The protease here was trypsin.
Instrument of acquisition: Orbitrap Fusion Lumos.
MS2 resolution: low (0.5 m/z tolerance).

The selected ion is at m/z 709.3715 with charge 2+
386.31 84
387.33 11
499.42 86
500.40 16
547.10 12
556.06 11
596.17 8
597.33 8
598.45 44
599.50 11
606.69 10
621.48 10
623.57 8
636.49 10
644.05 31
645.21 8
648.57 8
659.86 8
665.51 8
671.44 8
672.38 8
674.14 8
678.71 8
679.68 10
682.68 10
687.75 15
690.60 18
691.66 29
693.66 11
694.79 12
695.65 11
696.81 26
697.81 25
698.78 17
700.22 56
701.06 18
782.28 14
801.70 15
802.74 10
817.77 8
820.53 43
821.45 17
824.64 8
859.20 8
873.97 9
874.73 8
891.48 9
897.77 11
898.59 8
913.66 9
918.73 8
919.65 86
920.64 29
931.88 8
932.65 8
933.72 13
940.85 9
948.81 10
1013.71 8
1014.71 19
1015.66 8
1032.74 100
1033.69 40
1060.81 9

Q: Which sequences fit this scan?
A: VEEYDALVIPGGR
Confidence in the match: 0.99

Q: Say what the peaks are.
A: 386.31 y(4), 499.42 y(5), 598.45 y(6), 897.77 y(9), 1060.81 y(10), 659.86 y(12)^2, 636.49 b(5), 820.53 b(7), 919.65 b(8), 1032.74 b(9), 1014.71 b(9)-H2O, 700.22 precursor-H2O^2, 387.33 y(4) 13C, 500.40 y(5) 13C, 599.50 y(6) 13C, 821.45 b(7) 13C, 898.59 y(9) 13C, 920.64 b(8) 13C, 1015.66 b(9)-H2O 13C, 1033.69 b(9) 13C

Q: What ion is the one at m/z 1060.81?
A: It is y(10) at m/z 1060.81: the last 10 residues (YDALVIPGGR), charge 1+.

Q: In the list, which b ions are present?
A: b5, b7, b8 and b9.

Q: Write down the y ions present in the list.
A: y4, y5, y6, y9, y10 and y12.